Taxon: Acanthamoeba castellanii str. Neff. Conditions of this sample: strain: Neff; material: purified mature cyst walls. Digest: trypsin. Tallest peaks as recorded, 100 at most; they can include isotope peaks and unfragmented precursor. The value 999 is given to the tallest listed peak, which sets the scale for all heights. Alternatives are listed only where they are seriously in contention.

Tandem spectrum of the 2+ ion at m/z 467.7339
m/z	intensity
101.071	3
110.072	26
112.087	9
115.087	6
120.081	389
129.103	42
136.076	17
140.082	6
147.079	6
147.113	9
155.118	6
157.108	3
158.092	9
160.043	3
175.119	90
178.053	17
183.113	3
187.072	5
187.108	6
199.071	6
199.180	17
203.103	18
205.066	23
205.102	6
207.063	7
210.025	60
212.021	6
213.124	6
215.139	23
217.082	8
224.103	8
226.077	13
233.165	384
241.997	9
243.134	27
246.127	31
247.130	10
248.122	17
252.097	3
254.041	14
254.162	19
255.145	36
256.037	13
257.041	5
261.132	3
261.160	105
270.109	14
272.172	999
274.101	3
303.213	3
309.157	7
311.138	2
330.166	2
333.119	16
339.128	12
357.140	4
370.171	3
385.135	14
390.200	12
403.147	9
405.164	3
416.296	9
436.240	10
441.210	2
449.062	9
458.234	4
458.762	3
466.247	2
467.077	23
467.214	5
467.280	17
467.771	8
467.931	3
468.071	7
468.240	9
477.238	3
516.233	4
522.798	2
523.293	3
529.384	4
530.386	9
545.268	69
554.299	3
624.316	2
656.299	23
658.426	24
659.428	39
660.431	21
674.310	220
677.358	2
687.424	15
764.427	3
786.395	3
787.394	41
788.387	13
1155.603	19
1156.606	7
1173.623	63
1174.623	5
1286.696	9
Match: FLESADPR (firm, 99%)
Modifications: none
Calculated monoisotopic mass: 933.4556 Da
Precursor error: -2.5 ppm
Matched intensity: 75%
Bond coverage: 6 of 7
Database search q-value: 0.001
Organism: Acanthamoeba castellanii
Stretches of unproven order: A5-D6
Peaks accounted for:
| m/z | ion |
|---|---|
| 272.172 | y2 |
| 120.081 | F immonium |
| 233.165 | a2 |
| 674.310 | y6 |
| 261.160 | b2 |
| 175.119 | y1 |
| 545.268 | y5 |
| 787.394 | y7 |
| 255.145 | y2-17 |
| 243.134 | internal LE |
| 215.139 | internal LE-28 |
| 656.299 | y6-18 |
| 254.162 | y2-18 |
| 390.200 | b3 |
| 112.087 | R-17 immonium |
| 158.092 | y1-17 |
| 403.147 | internal ESAD |
| 217.082 | internal ES |
| 199.071 | internal ES-18 |
| 187.072 | internal AD |
| 458.234 | y4 |
| 477.238 | b4 |
| 157.108 | y1-18 |
| 274.101 | internal SAD |
| 370.171 | y3-17 |
| 441.210 | y4-17 |
| 330.166 | internal LES |